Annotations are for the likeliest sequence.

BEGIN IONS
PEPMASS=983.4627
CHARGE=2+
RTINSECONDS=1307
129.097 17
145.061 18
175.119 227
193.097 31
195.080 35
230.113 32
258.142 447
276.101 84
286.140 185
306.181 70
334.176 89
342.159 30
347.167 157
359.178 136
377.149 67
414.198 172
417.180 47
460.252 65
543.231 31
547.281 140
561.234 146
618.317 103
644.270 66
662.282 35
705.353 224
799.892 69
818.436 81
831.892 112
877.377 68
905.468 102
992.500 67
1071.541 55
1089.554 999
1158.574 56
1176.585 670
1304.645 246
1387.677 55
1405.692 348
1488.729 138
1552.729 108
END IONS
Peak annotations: 175.119 y1 +R; 347.167 y3 +GD; 905.468 y9; 992.500 y10 +S; 1089.554 y11 +P; 1176.585 y12 +S; 1304.645 y13 +Q; 1405.692 y14 +T; 1552.729 y15 +M[Oxidation]; 286.140 b2 +[Carbamidomethyl]-DI; 414.198 b3 +Q; 561.234 b4 +M[Oxidation]; 662.282 b5 +T; 877.377 b7 +QS; 1071.541 y11-H2O; 1158.574 y12-H2O; 1387.677 y14-H2O; 1488.729 y15-CH4SO; 831.892 y16-H2O++; 644.270 b5-H2O; 145.061 a1; 258.142 a2; 230.113 internal TQ; 276.101 internal QM[Oxidation]; 377.149 internal QM[Oxidation]T
Leading candidate: [Carbamidomethyl]-DIQM[Oxidation]TQSPSTLSASVGDR
Assignment confidence: weak, 55%
Alternative assignments: D[Carbamidomethyl]IQM[Oxidation]TQSPSTLSASVGDR, very weak, 15%
The peaks do not settle the modification site.
Precursor neutral mass: 1964.911 Da

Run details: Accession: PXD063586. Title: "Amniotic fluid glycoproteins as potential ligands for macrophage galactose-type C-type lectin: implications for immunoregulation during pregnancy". The sample derives from Homo sapiens. The sample: material: amniotic fluid. Digestion of the proteins employed trypsin. Tandem mass spectra were obtained on Orbitrap Exploris 480.